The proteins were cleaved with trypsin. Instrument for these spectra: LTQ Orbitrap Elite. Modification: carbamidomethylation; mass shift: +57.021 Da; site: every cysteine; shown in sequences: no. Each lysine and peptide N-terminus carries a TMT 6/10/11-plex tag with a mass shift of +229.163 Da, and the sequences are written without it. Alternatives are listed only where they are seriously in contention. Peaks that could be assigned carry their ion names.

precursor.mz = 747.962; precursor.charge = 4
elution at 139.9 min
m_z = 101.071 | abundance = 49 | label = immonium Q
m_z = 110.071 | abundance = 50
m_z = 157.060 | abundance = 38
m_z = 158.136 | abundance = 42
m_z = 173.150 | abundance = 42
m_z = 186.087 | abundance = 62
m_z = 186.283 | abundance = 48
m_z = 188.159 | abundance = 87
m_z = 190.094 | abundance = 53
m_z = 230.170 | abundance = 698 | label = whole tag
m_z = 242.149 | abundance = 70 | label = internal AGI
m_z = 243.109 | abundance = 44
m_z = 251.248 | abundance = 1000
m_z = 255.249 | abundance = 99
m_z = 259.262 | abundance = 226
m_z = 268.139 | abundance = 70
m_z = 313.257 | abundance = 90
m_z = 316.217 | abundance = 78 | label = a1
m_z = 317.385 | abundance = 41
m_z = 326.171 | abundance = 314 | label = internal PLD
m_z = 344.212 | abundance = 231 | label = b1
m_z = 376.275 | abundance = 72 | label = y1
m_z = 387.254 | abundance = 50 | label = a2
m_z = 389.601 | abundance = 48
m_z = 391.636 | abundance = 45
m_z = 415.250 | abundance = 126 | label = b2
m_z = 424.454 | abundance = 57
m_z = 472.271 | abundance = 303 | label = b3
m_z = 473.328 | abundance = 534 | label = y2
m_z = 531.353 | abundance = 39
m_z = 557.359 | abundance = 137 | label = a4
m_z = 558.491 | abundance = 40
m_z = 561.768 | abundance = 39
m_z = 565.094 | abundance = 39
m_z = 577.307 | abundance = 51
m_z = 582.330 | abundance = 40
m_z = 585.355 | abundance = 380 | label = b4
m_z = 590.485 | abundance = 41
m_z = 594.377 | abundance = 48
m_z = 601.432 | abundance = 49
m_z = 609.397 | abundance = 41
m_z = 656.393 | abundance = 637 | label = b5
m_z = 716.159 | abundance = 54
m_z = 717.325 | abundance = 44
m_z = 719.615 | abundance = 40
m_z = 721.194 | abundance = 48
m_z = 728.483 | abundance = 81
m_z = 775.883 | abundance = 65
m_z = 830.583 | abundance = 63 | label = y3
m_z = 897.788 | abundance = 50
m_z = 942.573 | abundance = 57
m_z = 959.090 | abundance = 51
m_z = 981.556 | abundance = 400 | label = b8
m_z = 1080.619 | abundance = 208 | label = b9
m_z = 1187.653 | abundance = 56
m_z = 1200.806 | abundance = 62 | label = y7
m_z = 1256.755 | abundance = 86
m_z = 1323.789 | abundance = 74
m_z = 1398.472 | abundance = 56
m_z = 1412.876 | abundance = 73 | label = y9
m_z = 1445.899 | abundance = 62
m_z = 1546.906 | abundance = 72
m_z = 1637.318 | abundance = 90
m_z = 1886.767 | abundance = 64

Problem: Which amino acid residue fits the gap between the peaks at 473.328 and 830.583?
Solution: The residue matching the gap of 357.255 is lysine (K) with a TMT 6/10/11-plex tag, residue mass 357.258.

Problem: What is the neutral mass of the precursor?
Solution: 2987.819 Da, the result of (m/z minus 1.00728) times 4.

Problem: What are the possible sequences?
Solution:
1. NAGIAPLDVLVQRPDGSLIKPK (99%)

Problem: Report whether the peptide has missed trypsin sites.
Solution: There are none.